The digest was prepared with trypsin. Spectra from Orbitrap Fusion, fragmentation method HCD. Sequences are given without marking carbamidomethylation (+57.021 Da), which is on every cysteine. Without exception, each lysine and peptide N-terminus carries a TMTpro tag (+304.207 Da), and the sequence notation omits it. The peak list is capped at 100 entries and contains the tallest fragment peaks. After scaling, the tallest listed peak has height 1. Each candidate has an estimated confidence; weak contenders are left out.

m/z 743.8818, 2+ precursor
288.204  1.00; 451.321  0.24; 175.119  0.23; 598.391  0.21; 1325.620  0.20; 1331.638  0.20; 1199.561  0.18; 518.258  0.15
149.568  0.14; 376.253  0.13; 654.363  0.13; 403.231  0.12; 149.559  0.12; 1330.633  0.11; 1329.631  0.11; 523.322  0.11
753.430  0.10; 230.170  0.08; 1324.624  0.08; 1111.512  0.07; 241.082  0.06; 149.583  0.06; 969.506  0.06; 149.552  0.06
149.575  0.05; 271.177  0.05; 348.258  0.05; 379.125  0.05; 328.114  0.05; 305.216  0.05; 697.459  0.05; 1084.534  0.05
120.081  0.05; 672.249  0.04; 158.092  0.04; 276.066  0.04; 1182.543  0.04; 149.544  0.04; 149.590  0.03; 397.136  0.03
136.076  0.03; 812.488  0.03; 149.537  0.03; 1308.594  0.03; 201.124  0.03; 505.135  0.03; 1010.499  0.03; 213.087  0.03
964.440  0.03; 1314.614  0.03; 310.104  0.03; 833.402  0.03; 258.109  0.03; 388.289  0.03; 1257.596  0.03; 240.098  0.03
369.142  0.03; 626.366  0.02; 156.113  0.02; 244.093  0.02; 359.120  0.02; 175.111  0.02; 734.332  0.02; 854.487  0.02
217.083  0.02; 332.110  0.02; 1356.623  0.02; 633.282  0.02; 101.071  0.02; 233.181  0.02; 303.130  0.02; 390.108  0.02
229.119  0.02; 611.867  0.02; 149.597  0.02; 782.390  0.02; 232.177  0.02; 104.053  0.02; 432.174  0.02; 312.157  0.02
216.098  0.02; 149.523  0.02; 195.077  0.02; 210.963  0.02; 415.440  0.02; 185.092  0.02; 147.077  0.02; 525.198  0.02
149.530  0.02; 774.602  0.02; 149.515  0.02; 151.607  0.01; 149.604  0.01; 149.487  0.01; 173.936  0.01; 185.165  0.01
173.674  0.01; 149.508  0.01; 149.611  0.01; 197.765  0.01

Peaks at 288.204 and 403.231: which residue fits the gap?
Between the peaks lies a gap of 115.027, matching aspartate (D), for which the residue mass is 115.027.

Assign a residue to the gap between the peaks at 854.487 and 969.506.
A difference of 115.019 is observed; it matches aspartate (D), residue mass 115.027.

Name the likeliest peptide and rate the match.
1. AFMVTDDDIR: confident

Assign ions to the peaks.
  175.119 y1
  288.204 y2
  403.231 y3
  518.258 y4
  633.282 y5
  734.332 y6
  833.402 y7
  964.440 y8
  1111.512 y9
  376.253 b1
  523.322 b2
  654.363 b3
  753.430 b4
  854.487 b5
  969.506 b6
  1084.534 b7
  1199.561 b8
  158.092 y1-17
  271.177 y2-17
  348.258 a1
  626.366 a3
  201.124 internal VT
  217.083 internal TD
  229.119 internal DI
  332.110 internal TDD
  104.053 imm(M)
  120.081 imm(F)
  305.216 cleaved tag

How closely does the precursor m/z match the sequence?
Error +2.2 ppm vs. calculated m/z 743.8802.

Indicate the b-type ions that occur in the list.
b1, b2, b3, b4, b5, b6, b7 and b8.

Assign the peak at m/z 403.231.
m/z 403.231, ion y3, the last 3 residues (DIR), charge 1+.